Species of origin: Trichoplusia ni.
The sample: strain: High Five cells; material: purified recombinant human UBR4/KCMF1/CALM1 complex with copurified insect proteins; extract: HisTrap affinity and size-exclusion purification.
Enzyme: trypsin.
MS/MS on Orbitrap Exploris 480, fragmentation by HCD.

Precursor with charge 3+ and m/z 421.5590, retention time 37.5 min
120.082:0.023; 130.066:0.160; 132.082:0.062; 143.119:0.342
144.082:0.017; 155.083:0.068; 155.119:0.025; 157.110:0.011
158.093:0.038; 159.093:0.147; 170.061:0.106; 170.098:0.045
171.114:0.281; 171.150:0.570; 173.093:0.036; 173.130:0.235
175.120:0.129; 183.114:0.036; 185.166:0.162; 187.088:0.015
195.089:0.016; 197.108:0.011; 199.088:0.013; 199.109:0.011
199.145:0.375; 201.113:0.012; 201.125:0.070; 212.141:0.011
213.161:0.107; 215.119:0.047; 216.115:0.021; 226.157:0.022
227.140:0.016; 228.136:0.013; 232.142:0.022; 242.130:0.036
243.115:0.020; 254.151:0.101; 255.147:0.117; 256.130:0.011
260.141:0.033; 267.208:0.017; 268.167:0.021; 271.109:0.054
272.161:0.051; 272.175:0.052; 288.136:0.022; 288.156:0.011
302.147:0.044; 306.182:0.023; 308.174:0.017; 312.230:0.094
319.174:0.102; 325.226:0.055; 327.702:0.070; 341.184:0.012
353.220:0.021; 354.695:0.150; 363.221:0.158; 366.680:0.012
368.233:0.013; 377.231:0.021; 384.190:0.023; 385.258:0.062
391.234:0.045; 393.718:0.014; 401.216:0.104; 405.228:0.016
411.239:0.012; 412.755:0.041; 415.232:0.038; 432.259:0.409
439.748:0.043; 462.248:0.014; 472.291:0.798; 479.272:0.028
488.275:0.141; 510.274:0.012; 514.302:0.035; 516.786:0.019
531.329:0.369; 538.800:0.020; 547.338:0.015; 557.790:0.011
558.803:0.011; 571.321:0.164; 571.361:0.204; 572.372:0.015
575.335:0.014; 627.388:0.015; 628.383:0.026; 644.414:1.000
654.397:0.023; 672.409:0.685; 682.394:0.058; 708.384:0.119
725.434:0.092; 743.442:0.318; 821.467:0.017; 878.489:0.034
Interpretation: WTPGLHGLPER - 90%
Molecular formula: C58H87N17O15; Precursor mass error: -1.3 ppm; Intensity explained: 13%; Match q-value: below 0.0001; Species: Trichoplusia ni; Precursor neutral mass: 1261.655 Da
Interpreted peaks: y5 at 571.321 | y6^2+ at 354.695 | imm. W at 159.093 | y9^2+ at 488.275 | y1 at 175.120 | y6 at 708.384 | y3 at 401.216 | y8^2+ at 439.748 | y1-NH3 at 158.093 | y4 at 514.302 | y8 at 878.489 | a2 at 260.141 | y9-H2O^2+ at 479.272 | y3-NH3 at 384.190 | b2 at 288.136 | y10^2+ at 538.800 | y7 at 821.467 | y3^2+ at 201.113 | y7^2+ at 411.239 | y1-H2O at 157.110